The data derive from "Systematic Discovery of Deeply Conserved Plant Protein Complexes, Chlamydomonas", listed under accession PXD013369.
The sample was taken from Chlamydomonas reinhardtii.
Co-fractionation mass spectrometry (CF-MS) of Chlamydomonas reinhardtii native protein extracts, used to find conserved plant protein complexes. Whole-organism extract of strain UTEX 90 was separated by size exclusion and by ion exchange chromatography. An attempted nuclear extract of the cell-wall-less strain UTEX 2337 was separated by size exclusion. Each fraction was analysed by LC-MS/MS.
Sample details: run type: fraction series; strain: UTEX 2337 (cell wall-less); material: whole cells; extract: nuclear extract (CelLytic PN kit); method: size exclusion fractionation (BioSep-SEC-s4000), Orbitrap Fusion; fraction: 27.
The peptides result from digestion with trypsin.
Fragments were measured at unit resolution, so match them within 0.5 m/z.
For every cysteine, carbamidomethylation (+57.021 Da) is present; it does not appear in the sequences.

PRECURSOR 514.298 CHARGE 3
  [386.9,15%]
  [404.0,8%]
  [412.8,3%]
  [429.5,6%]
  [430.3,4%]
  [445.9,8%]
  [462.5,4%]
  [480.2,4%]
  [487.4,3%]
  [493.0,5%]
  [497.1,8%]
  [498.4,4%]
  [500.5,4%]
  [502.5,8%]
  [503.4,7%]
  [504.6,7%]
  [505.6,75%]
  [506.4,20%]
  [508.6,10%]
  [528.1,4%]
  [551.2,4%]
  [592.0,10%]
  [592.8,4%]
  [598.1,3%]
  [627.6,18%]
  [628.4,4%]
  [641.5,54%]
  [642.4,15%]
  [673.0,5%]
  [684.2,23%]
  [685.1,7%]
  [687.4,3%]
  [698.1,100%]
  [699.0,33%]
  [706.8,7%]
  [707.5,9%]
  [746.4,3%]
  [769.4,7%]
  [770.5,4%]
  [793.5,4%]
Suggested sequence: SIRLPSDREAGVLK
Confidence: fairly confident
Modifications: none | Molecular formula: C66H117N21O21 | Matched intensity: 39% | Bonds covered: 5 of 13 | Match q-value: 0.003 | Protein: RRM domain-containing protein (CHLRE_06g275100v5, A0A2K3DNK6) | Protein positions: 377-390 | Taxon: Chlamydomonas reinhardtii | Observed mass: 1539.872 Da
Annotation: 386.9 y7++; 487.4 y5; 508.6 prec-H2O+++; 592.0 b11++; 641.5 b12++; 698.1 b13++; 769.4 b7; 770.5 b7 isotope